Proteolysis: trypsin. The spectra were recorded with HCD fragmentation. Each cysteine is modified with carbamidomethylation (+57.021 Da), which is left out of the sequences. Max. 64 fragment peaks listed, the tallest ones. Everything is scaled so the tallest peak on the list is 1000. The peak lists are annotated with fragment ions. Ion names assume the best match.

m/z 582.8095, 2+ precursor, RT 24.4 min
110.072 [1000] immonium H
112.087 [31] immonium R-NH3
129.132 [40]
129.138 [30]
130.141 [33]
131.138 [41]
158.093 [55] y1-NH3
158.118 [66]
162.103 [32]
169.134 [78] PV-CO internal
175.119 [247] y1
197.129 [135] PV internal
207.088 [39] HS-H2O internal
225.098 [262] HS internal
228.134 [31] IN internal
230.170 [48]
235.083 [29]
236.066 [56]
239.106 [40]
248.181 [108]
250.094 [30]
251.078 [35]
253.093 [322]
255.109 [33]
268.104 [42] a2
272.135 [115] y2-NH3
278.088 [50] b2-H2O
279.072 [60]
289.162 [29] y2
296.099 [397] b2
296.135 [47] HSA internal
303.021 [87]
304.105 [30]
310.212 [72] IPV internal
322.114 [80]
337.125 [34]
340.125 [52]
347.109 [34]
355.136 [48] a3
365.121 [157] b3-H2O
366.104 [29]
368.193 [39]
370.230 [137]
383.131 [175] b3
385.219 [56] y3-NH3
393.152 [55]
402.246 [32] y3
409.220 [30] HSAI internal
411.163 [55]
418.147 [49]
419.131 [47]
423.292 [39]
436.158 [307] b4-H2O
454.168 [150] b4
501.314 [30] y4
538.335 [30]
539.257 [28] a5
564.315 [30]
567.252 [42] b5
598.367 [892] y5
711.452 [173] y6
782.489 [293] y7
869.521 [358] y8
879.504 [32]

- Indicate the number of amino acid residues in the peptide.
  It contains 10 residues.

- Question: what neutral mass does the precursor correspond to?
  1163.604 Da = 2 × (m/z − 1.00728).

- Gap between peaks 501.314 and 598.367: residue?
  The observed gap, 97.053, agrees with the residue mass of proline (P), 97.053.

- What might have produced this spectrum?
  [Carbamyl]-DHSAIPVINR [secure]

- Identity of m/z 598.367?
  The ion y5 gives the peak at m/z 598.367; it corresponds to the last 5 residues (PVINR), charge 1+.

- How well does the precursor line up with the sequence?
  The theoretical value, m/z 582.8096, yields a relative error of -0.2 ppm.